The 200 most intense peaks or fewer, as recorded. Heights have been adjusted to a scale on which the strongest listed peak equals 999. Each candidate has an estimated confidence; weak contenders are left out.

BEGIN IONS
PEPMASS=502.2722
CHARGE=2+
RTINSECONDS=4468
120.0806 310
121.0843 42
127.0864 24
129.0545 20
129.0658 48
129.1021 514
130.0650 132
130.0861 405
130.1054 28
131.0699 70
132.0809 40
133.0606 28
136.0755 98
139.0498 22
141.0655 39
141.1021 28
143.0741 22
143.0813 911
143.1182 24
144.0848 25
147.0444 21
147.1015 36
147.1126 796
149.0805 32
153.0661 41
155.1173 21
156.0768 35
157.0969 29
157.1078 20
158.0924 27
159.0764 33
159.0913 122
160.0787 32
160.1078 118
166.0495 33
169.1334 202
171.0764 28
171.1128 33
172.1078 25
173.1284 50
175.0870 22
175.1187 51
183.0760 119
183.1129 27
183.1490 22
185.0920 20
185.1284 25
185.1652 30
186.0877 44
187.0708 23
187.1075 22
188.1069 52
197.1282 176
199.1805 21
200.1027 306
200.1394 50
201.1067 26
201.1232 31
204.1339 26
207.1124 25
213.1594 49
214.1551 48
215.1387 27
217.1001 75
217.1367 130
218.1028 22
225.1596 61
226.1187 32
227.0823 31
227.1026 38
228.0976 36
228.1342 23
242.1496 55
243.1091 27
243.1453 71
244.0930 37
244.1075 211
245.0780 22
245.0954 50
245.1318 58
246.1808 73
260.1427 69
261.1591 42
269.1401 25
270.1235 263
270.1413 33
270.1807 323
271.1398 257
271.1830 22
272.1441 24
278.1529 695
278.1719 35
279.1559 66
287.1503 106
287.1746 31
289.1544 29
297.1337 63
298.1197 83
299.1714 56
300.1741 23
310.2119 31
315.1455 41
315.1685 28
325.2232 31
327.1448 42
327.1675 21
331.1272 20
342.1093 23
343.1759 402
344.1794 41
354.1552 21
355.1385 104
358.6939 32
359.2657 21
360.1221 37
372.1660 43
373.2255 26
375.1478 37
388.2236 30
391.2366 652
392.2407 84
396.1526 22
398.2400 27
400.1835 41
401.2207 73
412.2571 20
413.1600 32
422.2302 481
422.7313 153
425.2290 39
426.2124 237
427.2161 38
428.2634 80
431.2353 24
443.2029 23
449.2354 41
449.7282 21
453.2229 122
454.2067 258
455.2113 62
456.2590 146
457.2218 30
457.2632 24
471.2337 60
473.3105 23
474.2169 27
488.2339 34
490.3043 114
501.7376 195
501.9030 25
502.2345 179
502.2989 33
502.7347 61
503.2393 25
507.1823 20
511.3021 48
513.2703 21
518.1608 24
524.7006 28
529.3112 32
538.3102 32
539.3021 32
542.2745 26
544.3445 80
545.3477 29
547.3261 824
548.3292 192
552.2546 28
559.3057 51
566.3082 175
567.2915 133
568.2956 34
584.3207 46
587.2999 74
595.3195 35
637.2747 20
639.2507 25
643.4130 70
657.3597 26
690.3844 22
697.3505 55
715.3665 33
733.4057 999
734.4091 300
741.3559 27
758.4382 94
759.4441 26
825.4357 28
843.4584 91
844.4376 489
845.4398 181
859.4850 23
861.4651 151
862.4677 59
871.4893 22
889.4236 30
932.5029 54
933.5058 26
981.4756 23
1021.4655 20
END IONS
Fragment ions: 147.1126 is y1 +K | 278.1529 is y2 +M | 391.2366 is y3 +L | 490.3043 is y4 +V | 547.3261 is y5 +G | 733.4057 is y6 +W | 861.4651 is y7 +Q | 431.2353 is y7++ | 932.5029 is y8 +A | 143.0813 is b2 +AA | 271.1398 is b3 +Q | 457.2218 is b4 +W | 129.1021 is y1-H2O | 130.0861 is y1-NH3 | 260.1427 is y2-H2O | 373.2255 is y3-H2O | 358.6939 is y6-NH3++ | 844.4376 is y7-NH3 | 243.1453 is a3 | 157.0969 is GV internal | 172.1078 is AQ-CO internal | 185.1652 is VL-CO internal | 200.1027 is AQ internal | 213.1594 is VL internal | 217.1367 is LM-CO internal | 244.1075 is WG internal | 245.1318 is LM internal | 270.1807 is GVL internal | 287.1503 is QW-CO internal | 315.1455 is QW internal | 343.1759 is WGV internal | 372.1660 is QWG internal | 401.2207 is GVLM internal | 443.2029 is AQWG internal | 456.2590 is WGVL internal | 471.2337 is QWGV internal | 159.0913 is imm. W | 130.1054 is y1-H2O isotope | 144.0848 is b2 isotope | 201.1067 is AQ internal isotope | 271.1830 is GVL internal isotope | 272.1441 is b3 isotope | 279.1559 is y2 isotope | 344.1794 is WGV internal isotope | 392.2407 is y3 isotope | 457.2632 is WGVL internal isotope | 548.3292 is y5 isotope | 734.4091 is y6 isotope | 845.4398 is y7-NH3 isotope | 862.4677 is y7 isotope | 933.5058 is y8 isotope
Match: AAQWGVLMK (near certain, 99%)
Mods: none | Theoretical neutral mass: 1002.5321 Da | Precursor error: -2.2 ppm | Intensity explained: 56% | Protein's organism: Marchantia polymorpha

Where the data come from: Sample: Marchantia polymorpha. The sample was digested using trypsin. Which instrument and fragmentation? Orbitrap Exploris 480 and HCD.